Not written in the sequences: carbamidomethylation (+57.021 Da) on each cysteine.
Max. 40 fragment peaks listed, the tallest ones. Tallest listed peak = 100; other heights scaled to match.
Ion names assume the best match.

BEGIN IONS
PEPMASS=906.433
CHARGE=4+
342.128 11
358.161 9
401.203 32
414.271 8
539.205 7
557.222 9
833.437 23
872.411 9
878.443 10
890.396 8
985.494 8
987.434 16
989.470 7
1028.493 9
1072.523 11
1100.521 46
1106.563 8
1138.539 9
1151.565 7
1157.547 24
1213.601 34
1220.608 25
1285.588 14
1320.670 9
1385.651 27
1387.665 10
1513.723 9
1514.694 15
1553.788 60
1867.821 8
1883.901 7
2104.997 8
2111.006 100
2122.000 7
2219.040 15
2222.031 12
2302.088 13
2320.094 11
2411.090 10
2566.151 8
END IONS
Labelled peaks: 414.27 = y4 | 833.44 = y9 | 1106.56 = y12 +SSV | 1220.61 = y13 +N | 1553.79 = y16 +PHV | 1883.90 = y19 +DSQ | 358.16 = b3 +VEE | 872.41 = b8 | 987.43 = b9 +D | 1100.52 = b10 +L | 1213.60 = b11 +I | 1385.65 = b13 +GD | 1513.72 = b14 +Q | 1072.52 = a10 | 342.13 = int PED | 557.22 = int PEDSQ
Plausible peptides:
#1 VEESAAERDLIGDQPEDSQPHVNSSVSSSSAGLPK, 0.90
PTMs: none
Elemental formula: C149H240N44O61
Calculated mass: 3621.7031 Da
Intensity explained: 47%
Precursor neutral mass: 3621.703 Da

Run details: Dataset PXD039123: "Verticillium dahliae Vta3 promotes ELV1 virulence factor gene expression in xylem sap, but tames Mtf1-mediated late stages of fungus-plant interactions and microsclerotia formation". The sample analysed here came from Verticillium dahliae JR2. Conditions of this sample: strain: JR2; material: mycelium; medium: potato dextrose medium; time: 5 days growth; extract: GFP-Trap pull-down eluate. For digestion, trypsin was used. Measured on Q Exactive HF. Where isotope peaks gave a fragment's charge, it was converted to its singly charged m/z.